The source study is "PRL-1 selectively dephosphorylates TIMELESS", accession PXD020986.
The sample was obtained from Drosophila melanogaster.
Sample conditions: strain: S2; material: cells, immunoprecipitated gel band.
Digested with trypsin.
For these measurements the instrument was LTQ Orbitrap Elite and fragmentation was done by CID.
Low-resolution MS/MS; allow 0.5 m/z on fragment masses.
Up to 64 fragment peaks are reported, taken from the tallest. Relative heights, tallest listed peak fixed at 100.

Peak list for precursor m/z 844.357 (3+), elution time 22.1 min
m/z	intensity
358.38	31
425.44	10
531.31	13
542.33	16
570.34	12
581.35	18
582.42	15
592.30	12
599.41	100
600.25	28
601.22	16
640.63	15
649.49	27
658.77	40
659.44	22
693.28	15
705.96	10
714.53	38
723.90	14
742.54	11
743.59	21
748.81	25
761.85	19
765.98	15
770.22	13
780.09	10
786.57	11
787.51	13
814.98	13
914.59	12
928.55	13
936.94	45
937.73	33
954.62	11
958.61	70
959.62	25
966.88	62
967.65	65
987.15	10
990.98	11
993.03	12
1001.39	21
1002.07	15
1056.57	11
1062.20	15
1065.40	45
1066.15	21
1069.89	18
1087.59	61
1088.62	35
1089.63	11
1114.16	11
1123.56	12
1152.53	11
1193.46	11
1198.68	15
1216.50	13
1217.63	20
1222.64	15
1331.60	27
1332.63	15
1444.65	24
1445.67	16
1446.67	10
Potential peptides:
#1 ASEDKKPSENNDEEDEDGPSPNK 0.99
PTMs: none
Chemical formula: C100H155N29O48
Explained intensity: 53%
Cleavages seen: 11 of 22
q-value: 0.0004
Measured neutral mass: 2530.049 Da
Order not fixed by the main ion series: A1-D4, P7-N11, D15-E16, P19-S20, P21-K23
Ions assigned: y6 = 599.41; y9 = 958.61; b17++ = 966.88; y10 = 1087.59; y17++ = 936.94; y19++ = 1065.40; b12++ = 658.77; y7 = 714.53; y10 13C = 1088.62; y3 = 358.38; y6 13C = 600.25; y12 = 1331.60; b12-H2O++ = 649.49; y9 13C = 959.62; b13 = 1444.65; b6 = 659.44; y5 = 542.33; y12 13C = 1332.63; b5 = 531.31; y11 = 1216.50; b14++ = 787.51; b9-H2O = 954.62